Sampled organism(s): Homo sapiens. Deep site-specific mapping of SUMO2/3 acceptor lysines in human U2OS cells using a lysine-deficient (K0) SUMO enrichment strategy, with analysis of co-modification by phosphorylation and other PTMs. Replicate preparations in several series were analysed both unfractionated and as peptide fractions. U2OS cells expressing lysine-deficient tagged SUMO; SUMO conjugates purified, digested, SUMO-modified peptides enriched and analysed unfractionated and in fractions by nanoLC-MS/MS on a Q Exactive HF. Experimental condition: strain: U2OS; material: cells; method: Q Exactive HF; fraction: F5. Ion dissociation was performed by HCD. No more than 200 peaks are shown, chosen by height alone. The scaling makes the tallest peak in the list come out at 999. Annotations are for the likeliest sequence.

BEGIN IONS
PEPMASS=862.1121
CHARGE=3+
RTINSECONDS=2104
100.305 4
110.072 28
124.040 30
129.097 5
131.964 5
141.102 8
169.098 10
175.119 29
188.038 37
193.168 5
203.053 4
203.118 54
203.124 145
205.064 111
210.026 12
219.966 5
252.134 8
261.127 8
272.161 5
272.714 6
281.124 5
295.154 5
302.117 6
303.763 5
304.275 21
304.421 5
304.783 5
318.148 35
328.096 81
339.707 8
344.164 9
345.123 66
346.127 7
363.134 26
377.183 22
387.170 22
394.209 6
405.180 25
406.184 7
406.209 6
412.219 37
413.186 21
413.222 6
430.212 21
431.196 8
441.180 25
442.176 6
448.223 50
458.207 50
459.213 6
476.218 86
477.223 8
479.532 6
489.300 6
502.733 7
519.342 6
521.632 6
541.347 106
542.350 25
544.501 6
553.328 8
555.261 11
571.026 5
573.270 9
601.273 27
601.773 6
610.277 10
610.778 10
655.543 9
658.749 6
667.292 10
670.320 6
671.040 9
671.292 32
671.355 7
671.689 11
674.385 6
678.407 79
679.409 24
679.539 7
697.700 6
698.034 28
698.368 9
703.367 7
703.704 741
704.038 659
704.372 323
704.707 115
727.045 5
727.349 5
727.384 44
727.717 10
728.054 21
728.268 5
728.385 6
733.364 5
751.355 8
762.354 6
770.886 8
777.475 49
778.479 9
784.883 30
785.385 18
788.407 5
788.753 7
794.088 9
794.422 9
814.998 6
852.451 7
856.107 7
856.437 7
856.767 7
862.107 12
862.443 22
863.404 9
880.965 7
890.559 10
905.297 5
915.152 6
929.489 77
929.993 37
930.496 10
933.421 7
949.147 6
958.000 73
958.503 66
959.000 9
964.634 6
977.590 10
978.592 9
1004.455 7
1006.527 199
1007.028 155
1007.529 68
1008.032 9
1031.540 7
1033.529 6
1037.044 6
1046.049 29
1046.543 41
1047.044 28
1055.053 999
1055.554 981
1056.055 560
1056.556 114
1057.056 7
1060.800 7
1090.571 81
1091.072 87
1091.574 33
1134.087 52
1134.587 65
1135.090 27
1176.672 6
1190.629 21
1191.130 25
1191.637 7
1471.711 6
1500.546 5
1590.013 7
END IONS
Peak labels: 110.072 (imm. H), 141.102 (int AP-CO), 169.098 (int AP), 175.119 (y_1+), 205.064 (b_2+), 252.134 (int PPG), 261.127 (int M(ox)L), 272.161 (int LSA), 318.148 (b_3+), 339.707 (y_6++), 377.183 (a_4+), 387.170 (b_4-H2O+), 405.180 (b_4+), 406.184 (b_4+ iso1), 406.209 (int PPGPG), 412.219 (b_5-CH4SO+), 413.222 (b_5-CH4SO+ iso1), 448.223 (a_5+), 458.207 (b_5-H2O+), 459.213 (b_5-H2O+ iso1), 476.218 (b_5+), 477.223 (b_5+ iso1), 489.300 (y_9++), 541.347 (y_5+), 542.350 (y_5+ iso1), 553.328 (y_10++), 555.261 (b_6-H2O+), 573.270 (b_6+), 670.320 (b_7+), 674.385 (y_14++), 678.407 (y_6+), 679.409 (y_6+ iso1), 727.349 (b_8+), 777.475 (y_7+), 778.479 (y_7+ iso1), 794.088 (y_28+++), 794.422 (y_28+++ iso1), 852.451 (y_20++), 856.107 (parent-H2O+++), 856.437 (parent-H2O+++ iso1), 856.767 (parent-H2O+++ iso2), 862.107 (parent+++), 862.443 (parent+++ iso1), 880.965 (y_21++), 890.559 (y_8+), 929.489 (y_22++), 929.993 (y_22++ iso1), 930.496 (y_22++ iso2), 958.000 (y_23++), 958.503 (y_23++ iso1), 959.000 (y_23++ iso2), 977.590 (y_9+), 978.592 (y_9+ iso1), 1006.527 (y_24++), 1007.028 (y_24++ iso1), 1007.529 (y_24++ iso2), 1008.032 (y_24++ iso3), 1046.049 (y_25-H2O++), 1046.543 (y_25-H2O++ iso1), 1047.044 (y_25-H2O++ iso2), 1055.053 (y_25++), 1055.554 (y_25++ iso1), 1056.055 (y_25++ iso2), 1056.556 (y_25++ iso3), 1090.571 (y_26++), 1091.072 (y_26++ iso1), 1091.574 (y_26++ iso2), 1134.087 (y_27++), 1134.587 (y_27++ iso1), 1135.090 (y_27++ iso2), 1190.629 (y_28++), 1191.130 (y_28++ iso1), 1191.637 (y_28++ iso2)
Match: GM(ox)LSAPPGPGGGGGGAGGGAQSLVHPGLVR
Probability correct: 0.90
Modifications: oxidation on M2 | Theoretical neutral mass: 2583.2976 Da | Error: +6.5 ppm | Protein match: POU domain, class 3, transcription factor 3 (POU3F3, P20264) | Location: 232-261 | Taxon: Homo sapiens | Residues the ladder does not order: G1-M2, G11-A16, G17-A20, P26-V29